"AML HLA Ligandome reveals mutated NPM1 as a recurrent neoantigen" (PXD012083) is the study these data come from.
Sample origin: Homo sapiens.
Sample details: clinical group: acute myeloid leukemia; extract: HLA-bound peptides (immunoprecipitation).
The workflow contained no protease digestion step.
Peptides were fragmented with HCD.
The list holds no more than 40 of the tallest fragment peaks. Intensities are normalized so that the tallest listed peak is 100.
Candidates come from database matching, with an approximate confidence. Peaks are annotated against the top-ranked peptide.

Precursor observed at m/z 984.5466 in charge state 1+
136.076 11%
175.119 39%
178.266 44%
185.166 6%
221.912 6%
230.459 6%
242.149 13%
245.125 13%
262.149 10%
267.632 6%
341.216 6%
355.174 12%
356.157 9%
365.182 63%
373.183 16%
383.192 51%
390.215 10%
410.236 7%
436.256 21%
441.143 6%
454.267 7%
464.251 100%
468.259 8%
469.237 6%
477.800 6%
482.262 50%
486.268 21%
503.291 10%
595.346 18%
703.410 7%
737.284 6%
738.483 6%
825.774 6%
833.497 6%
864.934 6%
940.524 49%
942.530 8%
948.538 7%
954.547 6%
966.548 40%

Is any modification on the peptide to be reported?
Yes, specifically cyclisation to pyroglutamate on the N-terminus.

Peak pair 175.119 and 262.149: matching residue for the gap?
It works out to 87.030, which fits serine (S) (residue mass 87.032).

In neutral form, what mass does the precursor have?
In daltons, 983.539, from (m/z − 1.00728) × 1.

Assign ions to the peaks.
y1 +R 175.119
y2 +S 262.149
y3 +Q 390.215
y4 +I 503.291
y6 +TV 703.410
b4 383.192
b5 +V 482.262
b6 +I 595.346
y4-NH3 486.268
b4-H2O 365.182
b5-H2O 464.251
a5 454.267
prec-H2O 966.548
IQ internal 242.149
VIQ internal 341.216

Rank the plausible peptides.
[-17.0265]-QVATVIQSR
Confidence: 0.99

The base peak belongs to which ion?
Ion: b5-H2O. m/z: 464.251. Corresponds to the first 5 residues (QVATV), charge 1+ after loss of water.

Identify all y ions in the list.
y1, y2, y3, y4 and y6.

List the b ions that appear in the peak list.
b4, b5 and b6.

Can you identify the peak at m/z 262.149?
Identity of m/z 262.149: y2 - the last 2 residues (SR), charge 1+.